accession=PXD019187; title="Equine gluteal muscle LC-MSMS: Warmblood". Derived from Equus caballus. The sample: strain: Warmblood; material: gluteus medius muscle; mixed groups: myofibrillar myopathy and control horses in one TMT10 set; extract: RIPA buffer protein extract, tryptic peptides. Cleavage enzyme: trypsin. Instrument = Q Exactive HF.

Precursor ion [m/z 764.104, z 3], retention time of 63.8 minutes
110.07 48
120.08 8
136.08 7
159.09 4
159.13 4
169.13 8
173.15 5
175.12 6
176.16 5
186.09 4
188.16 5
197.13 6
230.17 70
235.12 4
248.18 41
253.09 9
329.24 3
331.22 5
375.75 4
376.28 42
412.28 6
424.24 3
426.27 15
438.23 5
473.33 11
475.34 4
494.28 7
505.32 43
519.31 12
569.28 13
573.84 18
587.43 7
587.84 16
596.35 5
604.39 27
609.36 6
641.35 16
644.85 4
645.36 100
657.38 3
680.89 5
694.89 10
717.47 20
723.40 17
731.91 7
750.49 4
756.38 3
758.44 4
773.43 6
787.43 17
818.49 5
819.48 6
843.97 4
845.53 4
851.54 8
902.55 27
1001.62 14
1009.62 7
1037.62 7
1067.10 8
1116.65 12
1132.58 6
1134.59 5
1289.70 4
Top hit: (tmt)-K(tmt)YTWHDVGQLVEK(tmt) [firm]
Modifications: a TMT 6/10/11-plex tag on the N-terminus, a TMT 6/10/11-plex tag on K1 and a TMT 6/10/11-plex tag on K13 | Molecular formula: C98[13C]12H171N22[15N]3O27 | Calculated mass: 2289.3090 Da | Protein match: Glycogen debranching enzyme (AGL, A8BQB4)
Annotated peaks: 110.07 (H immonium), 136.08 (Y immonium), 159.09 (W immonium), 186.09 (internal-GQ), 230.17 (whole tag), 253.09 (internal-HD), 375.75 (b(2)²⁺), 376.28 (y(1)), 426.27 (b(3)²⁺), 505.32 (y(2)), 519.31 (b(4)²⁺), 587.43 (b(1)), 587.84 (b(5)²⁺), 604.39 (y(3)), 645.36 (b(6)²⁺), 694.89 (b(7)²⁺), 717.47 (y(4)), 723.40 (b(8)²⁺), 750.49 (b(2)), 758.44 (precursor-NH3³⁺), 787.43 (b(9)²⁺), 843.97 (b(10)²⁺), 845.53 (y(5)), 851.54 (b(3)), 902.55 (y(6)), 1001.62 (y(7)), 1009.62 (a(4)), 1037.62 (b(4)), 1116.65 (y(8)), 1289.70 (b(6))